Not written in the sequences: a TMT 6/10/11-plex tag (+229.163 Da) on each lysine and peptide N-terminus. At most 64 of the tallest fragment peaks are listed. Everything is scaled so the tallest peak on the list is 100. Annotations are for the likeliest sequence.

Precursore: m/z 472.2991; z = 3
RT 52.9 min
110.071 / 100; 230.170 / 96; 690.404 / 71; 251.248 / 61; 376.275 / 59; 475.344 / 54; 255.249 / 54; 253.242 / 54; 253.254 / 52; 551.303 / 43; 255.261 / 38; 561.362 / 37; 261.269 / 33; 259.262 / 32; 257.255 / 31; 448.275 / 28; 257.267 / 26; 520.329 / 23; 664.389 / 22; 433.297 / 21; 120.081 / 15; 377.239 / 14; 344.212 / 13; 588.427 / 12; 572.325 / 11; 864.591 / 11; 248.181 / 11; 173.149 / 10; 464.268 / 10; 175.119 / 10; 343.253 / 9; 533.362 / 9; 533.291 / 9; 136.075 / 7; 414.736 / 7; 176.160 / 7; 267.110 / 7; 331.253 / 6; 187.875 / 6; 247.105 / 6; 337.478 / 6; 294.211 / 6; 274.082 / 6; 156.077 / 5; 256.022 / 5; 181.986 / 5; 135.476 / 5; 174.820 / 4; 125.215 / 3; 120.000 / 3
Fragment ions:
ion	m/z
imm. H	110.071
imm. F	120.081
cleaved tag	230.170
y1	376.275
b1	377.239
b2	448.275
y2	475.344
a3	533.362
b3	561.362
y3	588.427
b4	690.404
Matches:
1) FALEHIVK	0.99
Mods: only the fixed ones; Formula: C62[13C]8H113N13[15N]2O15; Precursor error: +0.4 ppm; Cleavages seen: 7 of 7; Protein match: Regulatory-associated protein of TOR 1 (KIW84_034022, A0A9D4XYF4); Taxon: Pisum sativum; Residues the ladder does not order: none

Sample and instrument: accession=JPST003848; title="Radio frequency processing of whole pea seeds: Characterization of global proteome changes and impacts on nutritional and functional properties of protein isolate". Sample: Lathyrus oleraceus subsp. oleraceus. Sample conditions: material: seed protein isolate. The enzyme used for digestion was trypsin. MS/MS acquired on Q Exactive.